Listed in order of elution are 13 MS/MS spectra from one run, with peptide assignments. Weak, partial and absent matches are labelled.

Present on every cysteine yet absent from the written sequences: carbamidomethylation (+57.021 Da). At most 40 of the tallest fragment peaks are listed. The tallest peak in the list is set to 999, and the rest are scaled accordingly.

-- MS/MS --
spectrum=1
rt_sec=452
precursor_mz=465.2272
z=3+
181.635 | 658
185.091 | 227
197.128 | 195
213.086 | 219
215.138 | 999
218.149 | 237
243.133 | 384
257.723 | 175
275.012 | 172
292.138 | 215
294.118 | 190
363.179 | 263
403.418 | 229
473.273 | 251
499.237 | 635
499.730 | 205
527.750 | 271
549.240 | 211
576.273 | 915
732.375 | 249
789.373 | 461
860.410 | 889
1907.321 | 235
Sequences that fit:
  LEPGHAADQEQAK | high
Modified residues: none | Elemental formula: C58H92N18O22 | Bonds covered: 6 of 12 | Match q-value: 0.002 | Protein: DNA-directed RNA polymerase II subunit RPB1 (RPO21, P04050) | Taxon: Saccharomyces cerevisiae
Peak assignments: a2 = 215.138 | y2 = 218.149 | b2 = 243.133 | int PGH = 292.138 | int PGHA = 363.179 | y9²⁺ = 499.237 | y10²⁺ = 527.750 | int PGHAAD = 549.240 | y11²⁺ = 576.273 | y7 = 789.373 | y8 = 860.410

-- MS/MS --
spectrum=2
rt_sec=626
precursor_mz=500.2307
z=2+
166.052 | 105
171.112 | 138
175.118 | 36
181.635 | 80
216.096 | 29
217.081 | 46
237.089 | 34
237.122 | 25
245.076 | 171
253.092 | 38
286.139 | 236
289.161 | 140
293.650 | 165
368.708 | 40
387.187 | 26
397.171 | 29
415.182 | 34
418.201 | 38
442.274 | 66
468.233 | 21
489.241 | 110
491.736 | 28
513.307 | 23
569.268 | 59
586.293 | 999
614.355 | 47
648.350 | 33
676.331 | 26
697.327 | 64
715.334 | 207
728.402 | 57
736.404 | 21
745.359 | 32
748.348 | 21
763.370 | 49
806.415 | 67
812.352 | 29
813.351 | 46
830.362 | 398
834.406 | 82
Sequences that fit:
  IRENYSAM[Oxidation] | low
Peak assignments: y1 = 166.052 | y2 = 237.089 | precursor-CH4SO²⁺ = 468.233 | b5 = 676.331 | b6-H2O = 745.359 | b6 = 763.370 | a7 = 806.415 | b7 = 834.406

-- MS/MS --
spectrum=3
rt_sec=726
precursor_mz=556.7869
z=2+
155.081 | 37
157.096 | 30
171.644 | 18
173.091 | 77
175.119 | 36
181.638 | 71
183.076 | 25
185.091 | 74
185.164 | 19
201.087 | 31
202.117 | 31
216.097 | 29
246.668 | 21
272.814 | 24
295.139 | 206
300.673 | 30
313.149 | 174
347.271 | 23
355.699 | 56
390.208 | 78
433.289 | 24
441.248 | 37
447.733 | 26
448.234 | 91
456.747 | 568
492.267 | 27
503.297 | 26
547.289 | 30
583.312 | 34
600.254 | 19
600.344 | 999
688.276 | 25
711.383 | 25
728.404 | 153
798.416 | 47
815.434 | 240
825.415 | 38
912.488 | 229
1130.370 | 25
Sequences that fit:
  EAPSQPLSQR | high
Modified residues: none | Elemental formula: C46H77N15O17 | Bonds covered: 8 of 9 | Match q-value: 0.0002 | Protein: t-SNARE VTI1 (VTI1, Q04338) | Taxon: Saccharomyces cerevisiae
Peak assignments: int PS-CO = 157.096 | a2 = 173.091 | y1 = 175.119 | b2-H2O = 183.076 | int PS = 185.091 | b2 = 201.087 | int SQ = 216.097 | int PSQ-H2O = 295.139 | y5²⁺ = 300.673 | int PSQ = 313.149 | y6-H2O²⁺ = 355.699 | y3 = 390.208 | y8-NH3²⁺ = 448.234 | y8²⁺ = 456.747 | y9²⁺ = 492.267 | y4 = 503.297 | y5-NH3 = 583.312 | y5 = 600.344 | y6-NH3 = 711.383 | y6 = 728.404 | y7-NH3 = 798.416 | y7 = 815.434 | y8 = 912.488

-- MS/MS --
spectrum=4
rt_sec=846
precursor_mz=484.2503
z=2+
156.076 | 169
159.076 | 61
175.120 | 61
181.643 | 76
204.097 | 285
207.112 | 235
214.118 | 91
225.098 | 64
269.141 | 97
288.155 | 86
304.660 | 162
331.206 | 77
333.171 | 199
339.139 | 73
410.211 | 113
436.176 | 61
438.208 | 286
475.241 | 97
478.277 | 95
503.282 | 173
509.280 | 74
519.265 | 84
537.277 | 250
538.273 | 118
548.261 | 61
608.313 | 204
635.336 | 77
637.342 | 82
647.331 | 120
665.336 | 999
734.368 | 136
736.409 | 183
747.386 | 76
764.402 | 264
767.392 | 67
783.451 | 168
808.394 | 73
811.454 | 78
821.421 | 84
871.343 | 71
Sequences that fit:
  HSNVVAGVGGA | high
Modified residues: none | Elemental formula: C40H66N14O14 | Bonds covered: 8 of 10 | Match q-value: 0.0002 | Protein: Long-chain-fatty-acid--CoA ligase 1 (FAA1, P30624) | Taxon: Saccharomyces cerevisiae
Peak assignments: y3 = 204.097 | int NV = 214.118 | b2 = 225.098 | b5²⁺ = 269.141 | b6²⁺ = 304.660 | b7²⁺ = 333.171 | b3 = 339.139 | a4 = 410.211 | b4 = 438.208 | precursor-H2O²⁺ = 475.241 | a5 = 509.280 | b5-H2O = 519.265 | b5 = 537.277 | b6 = 608.313 | a7 = 637.342 | b7 = 665.336 | a8 = 736.409 | b8 = 764.402 | b9 = 821.421

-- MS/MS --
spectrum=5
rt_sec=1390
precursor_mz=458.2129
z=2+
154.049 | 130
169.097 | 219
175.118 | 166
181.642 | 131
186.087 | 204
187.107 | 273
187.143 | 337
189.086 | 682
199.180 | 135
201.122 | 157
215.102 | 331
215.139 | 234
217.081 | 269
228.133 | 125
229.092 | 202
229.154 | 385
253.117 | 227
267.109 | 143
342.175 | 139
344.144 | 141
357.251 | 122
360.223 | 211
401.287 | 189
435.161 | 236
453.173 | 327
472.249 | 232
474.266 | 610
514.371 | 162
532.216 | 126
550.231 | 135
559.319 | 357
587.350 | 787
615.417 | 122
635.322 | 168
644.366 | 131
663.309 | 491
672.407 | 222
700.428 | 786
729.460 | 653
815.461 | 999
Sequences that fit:
  EHGEPLFS | low
Peak assignments: y2 = 253.117 | b2 = 267.109 | b4-H2O = 435.161 | b4 = 453.173 | b5-H2O = 532.216 | b5 = 550.231 | b6 = 663.309

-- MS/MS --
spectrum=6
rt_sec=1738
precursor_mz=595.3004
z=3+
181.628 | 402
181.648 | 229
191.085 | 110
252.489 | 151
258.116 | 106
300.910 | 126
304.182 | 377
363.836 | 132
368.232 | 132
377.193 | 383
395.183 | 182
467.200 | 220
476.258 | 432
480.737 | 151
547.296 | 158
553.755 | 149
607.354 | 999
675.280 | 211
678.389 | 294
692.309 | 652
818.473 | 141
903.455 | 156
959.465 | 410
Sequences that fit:
  ANSGHPGAPLGM[Oxidation]APAAHVL | fairly high
Modified residues: oxidation on M12 | Elemental formula: C77H122N24O23S | Bonds covered: 7 of 18 | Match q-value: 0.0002 | Protein: Transketolase 1 (TKL1, P23254) | Taxon: Saccharomyces cerevisiae
Peak assignments: y6²⁺ = 304.182 | y3 = 368.232 | int PAAH = 377.193 | b9²⁺ = 395.183 | b5 = 467.200 | int PAAHV = 476.258 | b12²⁺ = 553.755 | y6 = 607.354 | b8-NH3 = 675.280 | y7 = 678.389 | b8 = 692.309 | b11 = 959.465

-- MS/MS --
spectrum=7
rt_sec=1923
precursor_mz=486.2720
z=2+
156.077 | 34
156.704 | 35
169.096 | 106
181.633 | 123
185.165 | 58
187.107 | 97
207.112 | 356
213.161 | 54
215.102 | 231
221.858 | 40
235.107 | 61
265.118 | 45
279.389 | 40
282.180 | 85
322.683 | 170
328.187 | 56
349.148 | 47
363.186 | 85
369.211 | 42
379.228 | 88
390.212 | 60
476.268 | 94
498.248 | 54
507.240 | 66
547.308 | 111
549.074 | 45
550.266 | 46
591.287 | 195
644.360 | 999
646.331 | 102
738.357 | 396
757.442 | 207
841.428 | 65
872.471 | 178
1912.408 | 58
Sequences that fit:
  VDLPALSEK | high
Modified residues: none | Elemental formula: C43H74N10O15 | Bonds covered: 6 of 8 | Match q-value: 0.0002 | Protein: Pyruvate kinase 1 (CDC19, P00549) | Taxon: Saccharomyces cerevisiae
Peak assignments: int PA = 169.096 | a2 = 187.107 | b2 = 215.102 | int LPA = 282.180 | y6²⁺ = 322.683 | b3 = 328.187 | y3 = 363.186 | int PALS = 369.211 | y7²⁺ = 379.228 | y4 = 476.268 | y5 = 547.308 | y6 = 644.360 | y7 = 757.442 | y8 = 872.471

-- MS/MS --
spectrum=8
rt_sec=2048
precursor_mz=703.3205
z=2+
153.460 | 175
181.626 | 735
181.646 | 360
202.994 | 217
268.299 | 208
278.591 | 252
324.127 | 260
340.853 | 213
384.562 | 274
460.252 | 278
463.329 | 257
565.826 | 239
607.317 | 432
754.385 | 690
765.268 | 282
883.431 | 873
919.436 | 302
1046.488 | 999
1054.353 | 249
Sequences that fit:
  GNSTYEFFNGAAK | fairly high
Modified residues: none | Elemental formula: C63H88N16O21 | Bonds covered: 5 of 12 | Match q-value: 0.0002 | Protein: NADPH--cytochrome P450 reductase (NCP1, P16603) | Taxon: Saccharomyces cerevisiae
Peak assignments: y5 = 460.252 | y6 = 607.317 | y7 = 754.385 | y8 = 883.431 | y9 = 1046.488

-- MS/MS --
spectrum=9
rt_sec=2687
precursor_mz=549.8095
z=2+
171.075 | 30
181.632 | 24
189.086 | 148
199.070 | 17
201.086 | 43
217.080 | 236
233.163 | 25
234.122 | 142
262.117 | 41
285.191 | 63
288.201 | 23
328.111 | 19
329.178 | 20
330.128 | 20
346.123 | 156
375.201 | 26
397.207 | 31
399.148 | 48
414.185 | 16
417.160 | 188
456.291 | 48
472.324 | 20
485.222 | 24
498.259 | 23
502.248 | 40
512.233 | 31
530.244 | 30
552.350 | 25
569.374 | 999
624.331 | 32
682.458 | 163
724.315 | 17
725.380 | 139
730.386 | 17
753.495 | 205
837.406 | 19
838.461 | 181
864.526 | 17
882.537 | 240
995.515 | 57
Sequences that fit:
  LSEEALPAIR | very low
Peak assignments: y5²⁺ = 285.191 | y2 = 288.201 | int SEE-H2O = 328.111 | int EEA = 330.128 | int SEE = 346.123 | int SEEA = 417.160 | y4 = 456.291 | a5 = 502.248 | b5-H2O = 512.233 | b5 = 530.244 | y5-NH3 = 552.350 | y5 = 569.374

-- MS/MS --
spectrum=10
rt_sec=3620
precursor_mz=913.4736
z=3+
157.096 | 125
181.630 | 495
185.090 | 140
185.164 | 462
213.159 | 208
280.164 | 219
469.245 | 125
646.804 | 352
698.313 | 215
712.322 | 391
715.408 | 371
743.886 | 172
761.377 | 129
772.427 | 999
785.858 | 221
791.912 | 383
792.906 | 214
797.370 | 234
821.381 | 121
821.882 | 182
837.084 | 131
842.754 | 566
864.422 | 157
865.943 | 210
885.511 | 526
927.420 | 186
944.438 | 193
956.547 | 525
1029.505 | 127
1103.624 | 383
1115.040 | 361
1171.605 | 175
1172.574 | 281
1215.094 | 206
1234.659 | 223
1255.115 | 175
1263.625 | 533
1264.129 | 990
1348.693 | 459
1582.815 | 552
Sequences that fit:
  VIPSLGNNDVFPHNMFALGPTLQTR | high
Modified residues: none | Elemental formula: C123H192N34O35S | Bonds covered: 13 of 24 | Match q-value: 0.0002 | Protein: Endopolyphosphatase (PPN1, Q04119) | Taxon: Saccharomyces cerevisiae
Peak assignments: int PS-CO = 157.096 | int PS = 185.090 | a2 = 185.164 | b2 = 213.159 | y6 = 715.408 | b14-H2O²⁺ = 743.886 | y7 = 772.427 | y14²⁺ = 791.912 | y23³⁺ = 842.754 | y8 = 885.511 | y9 = 956.547 | y18²⁺ = 1029.505 | y10 = 1103.624 | y20²⁺ = 1115.040 | y21²⁺ = 1171.605 | y22²⁺ = 1215.094 | y11 = 1234.659 | y23-NH3²⁺ = 1255.115 | y23²⁺ = 1263.625 | y23²⁺ iso1 = 1264.129 | y12 = 1348.693 | y14 = 1582.815

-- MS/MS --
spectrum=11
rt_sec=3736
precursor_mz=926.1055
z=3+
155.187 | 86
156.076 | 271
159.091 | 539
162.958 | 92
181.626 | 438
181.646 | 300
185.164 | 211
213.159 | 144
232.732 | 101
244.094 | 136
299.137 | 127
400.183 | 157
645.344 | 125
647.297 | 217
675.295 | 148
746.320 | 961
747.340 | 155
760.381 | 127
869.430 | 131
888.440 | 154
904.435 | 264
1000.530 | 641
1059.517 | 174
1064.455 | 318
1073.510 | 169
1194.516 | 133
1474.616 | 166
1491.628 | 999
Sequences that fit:
  VILDTGSSNLWVPSNECGSLACFLH | fairly high
Modified residues: only the fixed ones | Elemental formula: C121H186N32O39S2 | Bonds covered: 8 of 24 | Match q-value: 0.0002 | Protein: Saccharopepsin (PEP4, P07267) | Taxon: Saccharomyces cerevisiae
Peak assignments: y1 = 156.076 | immonium W = 159.091 | a2 = 185.164 | b2 = 213.159 | int NE = 244.094 | int PSN = 299.137 | y5 = 647.297 | y13²⁺ = 746.320 | y6 = 760.381 | b9-H2O = 869.430 | y8 = 904.435 | b10 = 1000.530 | y9 = 1064.455 | y13-NH3 = 1474.616 | y13 = 1491.628

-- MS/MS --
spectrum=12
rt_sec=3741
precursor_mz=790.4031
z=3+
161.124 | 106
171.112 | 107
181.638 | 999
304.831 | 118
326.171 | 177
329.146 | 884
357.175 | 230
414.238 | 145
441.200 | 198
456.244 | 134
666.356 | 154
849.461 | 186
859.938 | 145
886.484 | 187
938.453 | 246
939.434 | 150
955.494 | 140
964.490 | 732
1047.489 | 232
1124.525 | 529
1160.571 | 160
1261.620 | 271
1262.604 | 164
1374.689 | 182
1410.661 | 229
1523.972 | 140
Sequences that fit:
  VNDLPIDDILTLDEHFIGSSR | fairly high
Modified residues: none | Elemental formula: C104H165N27O36 | Bonds covered: 7 of 20 | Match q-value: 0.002 | Protein: Repressible alkaline phosphatase (PHO8, P11491) | Taxon: Saccharomyces cerevisiae
Peak assignments: int DLP = 326.171 | b3 = 329.146 | int PIDD = 441.200 | y6 = 666.356 | y17-H2O²⁺ = 955.494 | y17²⁺ = 964.490 | y9 = 1047.489 | y10 = 1160.571 | y11 = 1261.620 | y12 = 1374.689

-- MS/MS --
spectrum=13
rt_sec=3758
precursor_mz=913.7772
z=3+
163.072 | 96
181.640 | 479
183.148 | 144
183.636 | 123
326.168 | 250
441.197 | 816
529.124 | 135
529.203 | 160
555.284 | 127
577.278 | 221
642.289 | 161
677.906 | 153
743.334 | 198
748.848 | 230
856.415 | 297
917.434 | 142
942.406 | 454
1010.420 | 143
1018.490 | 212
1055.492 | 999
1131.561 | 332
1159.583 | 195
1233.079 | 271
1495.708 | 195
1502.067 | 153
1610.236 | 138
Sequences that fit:
  SFNQHVNDLPIDDILTLDEHFIGS | fairly high
Modified residues: none | Elemental formula: C122H183N31O41 | Bonds covered: 7 of 23 | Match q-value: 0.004 | Protein: Repressible alkaline phosphatase (PHO8, P11491) | Taxon: Saccharomyces cerevisiae
Peak assignments: y2 = 163.072 | int PIDD = 441.197 | int DEHF = 529.203 | y8 = 917.434 | b8 = 942.406 | y9 = 1018.490 | b9 = 1055.492 | y10 = 1131.561 | b13 = 1495.708

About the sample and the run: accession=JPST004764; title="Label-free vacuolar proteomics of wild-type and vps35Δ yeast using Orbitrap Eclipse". Taxonomy: Saccharomyces cerevisiae. The study asks which proteins, especially retromer cargoes, accumulate in the vacuole when the retromer subunit Vps35 is missing. Vacuoles were isolated from wild-type and vps35 deletion budding yeast grown to stationary phase and compared by label-free proteomics. Sample details: strain: BY4741; material: isolated vacuoles; genotype: wild type; time: stationary phase. The sample was digested using trypsin. The instrument was Orbitrap Eclipse, and the fragmentation method was HCD.